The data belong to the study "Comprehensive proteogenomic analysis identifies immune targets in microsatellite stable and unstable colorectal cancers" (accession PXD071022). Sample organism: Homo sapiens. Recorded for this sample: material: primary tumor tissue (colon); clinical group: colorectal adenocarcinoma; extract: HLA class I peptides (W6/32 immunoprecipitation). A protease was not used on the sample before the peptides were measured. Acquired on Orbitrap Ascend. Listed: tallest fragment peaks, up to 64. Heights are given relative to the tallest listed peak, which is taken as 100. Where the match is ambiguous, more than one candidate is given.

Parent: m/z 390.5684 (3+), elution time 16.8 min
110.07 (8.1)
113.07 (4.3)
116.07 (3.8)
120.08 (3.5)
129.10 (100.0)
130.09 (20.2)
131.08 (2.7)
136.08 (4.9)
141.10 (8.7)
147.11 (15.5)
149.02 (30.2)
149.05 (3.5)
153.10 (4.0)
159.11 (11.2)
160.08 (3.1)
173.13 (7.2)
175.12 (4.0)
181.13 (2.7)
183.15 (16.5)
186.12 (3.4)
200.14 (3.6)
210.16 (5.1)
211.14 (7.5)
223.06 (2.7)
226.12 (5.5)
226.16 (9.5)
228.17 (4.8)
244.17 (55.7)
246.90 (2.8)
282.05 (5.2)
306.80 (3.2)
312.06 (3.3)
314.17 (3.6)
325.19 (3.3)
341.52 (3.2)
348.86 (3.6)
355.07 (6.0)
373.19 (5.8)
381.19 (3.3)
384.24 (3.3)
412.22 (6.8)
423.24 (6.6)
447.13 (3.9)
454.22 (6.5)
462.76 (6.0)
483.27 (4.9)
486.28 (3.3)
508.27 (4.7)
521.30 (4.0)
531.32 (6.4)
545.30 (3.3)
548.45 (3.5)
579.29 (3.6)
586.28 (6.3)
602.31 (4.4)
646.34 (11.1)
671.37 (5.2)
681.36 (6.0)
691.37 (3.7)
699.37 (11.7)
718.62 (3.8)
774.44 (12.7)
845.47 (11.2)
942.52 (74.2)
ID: KVPAKDSSIPK
Reliability: confident, 99%
Modified residues: none | Chemical formula: C52H92N14O16 | Intensity explained: 59% | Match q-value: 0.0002 | Source protein: General transcription factor II-I repeat domain-containing protein 1 (GTF2IRD1, Q9UHL9) | Protein positions: 889-899 | Taxon: Homo sapiens | Measured neutral mass: 1168.683 Da
Fragment assignments:
129.10  y1-H2O+
942.52  y9+
244.17  y2+
130.09  y1-NH3+
147.11  y1+
774.44  y7+
845.47  y8+
646.34  y6+
226.16  y2-H2O+
211.14  b2-NH3+
412.22  internal PAKD
423.24  y8++
531.32  y5+
586.28  internal PAKDSS
462.76  y9-H2O++
210.16  b2-H2O+
228.17  b2+
521.30  y10++